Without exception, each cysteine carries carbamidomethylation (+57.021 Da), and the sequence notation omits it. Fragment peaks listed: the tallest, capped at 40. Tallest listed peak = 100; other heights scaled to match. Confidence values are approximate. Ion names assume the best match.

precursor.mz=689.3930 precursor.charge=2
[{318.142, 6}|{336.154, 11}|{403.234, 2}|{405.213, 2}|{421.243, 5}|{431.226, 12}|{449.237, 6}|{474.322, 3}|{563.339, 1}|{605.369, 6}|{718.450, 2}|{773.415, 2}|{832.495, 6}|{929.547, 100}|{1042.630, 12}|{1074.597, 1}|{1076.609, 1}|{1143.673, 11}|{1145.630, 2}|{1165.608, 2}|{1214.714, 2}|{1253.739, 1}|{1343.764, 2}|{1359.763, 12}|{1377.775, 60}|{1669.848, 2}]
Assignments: 605.369: y5, 718.450: y6, 832.495: y7, 929.547: y8, 1042.630: y9, 1143.673: y10, 1214.714: y11, 336.154: b3, 449.237: b4, 773.415: b7, 563.339: y10-18^2+, 318.142: b3-18, 431.226: b4-18, 1377.775: precursor
Best hit: YATLPNIMKAKK
Posterior probability: 0.90
Molecular formula: C63H108N16O16S
Calculated monoisotopic mass: 1376.7850 Da
Backbone bonds with an ion: 7 of 11
Observed mass: 1376.771 Da

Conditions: Organism: Mus musculus. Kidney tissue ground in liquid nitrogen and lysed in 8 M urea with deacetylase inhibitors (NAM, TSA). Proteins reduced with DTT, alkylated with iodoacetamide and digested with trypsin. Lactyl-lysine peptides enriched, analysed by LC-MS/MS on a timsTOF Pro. Proteolytic enzyme: trypsin. Tandem mass spectra were obtained on timsTOF Pro. Where isotope peaks gave a fragment's charge, it was converted to its singly charged m/z.